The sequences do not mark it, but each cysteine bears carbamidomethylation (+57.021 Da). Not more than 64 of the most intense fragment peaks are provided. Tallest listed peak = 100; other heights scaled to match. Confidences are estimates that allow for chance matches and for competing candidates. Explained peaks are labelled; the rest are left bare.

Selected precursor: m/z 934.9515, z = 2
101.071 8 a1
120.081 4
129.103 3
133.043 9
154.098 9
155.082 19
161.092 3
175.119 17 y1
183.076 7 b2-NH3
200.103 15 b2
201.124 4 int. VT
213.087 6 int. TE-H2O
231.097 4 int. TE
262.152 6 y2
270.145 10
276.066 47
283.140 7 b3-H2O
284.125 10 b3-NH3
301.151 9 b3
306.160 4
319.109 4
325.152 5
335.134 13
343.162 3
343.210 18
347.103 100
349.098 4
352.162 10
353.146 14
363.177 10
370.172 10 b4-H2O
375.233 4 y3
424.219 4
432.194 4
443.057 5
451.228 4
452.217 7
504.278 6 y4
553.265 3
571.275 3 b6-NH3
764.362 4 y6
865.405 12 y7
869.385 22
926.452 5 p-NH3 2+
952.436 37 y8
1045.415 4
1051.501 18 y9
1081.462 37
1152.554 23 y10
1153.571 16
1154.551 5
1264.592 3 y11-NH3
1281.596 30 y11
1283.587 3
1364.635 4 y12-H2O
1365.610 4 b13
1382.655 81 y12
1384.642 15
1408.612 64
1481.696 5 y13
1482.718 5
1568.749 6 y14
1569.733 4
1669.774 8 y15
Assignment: QATSVTETVSTMEQ[Deamidated]ISR (0.98)
Mods: deamidation on Q14
Molecular formula: C75H129N21O32S
Calculated mass: 1867.8833 Da
Precursor mass error: +2.7 ppm
Share of listed intensity explained: 42%
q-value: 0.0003
Protein match: Methyl-accepting chemotaxis protein (FUT82_12410, A0AAE6IUZ8)
Observed mass: 1867.888 Da
Stretches of unproven order: Q1-A2, M12-E13

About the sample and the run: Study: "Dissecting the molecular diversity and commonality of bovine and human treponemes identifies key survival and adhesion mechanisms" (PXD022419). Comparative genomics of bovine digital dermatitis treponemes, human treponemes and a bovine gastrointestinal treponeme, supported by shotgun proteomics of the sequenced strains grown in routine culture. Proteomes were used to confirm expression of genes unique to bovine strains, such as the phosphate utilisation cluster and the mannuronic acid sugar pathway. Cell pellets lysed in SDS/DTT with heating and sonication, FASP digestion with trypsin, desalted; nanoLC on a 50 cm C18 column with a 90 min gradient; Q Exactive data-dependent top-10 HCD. Sample details: material: cell pellet. The proteins were cleaved with trypsin. MS/MS acquired on Q Exactive.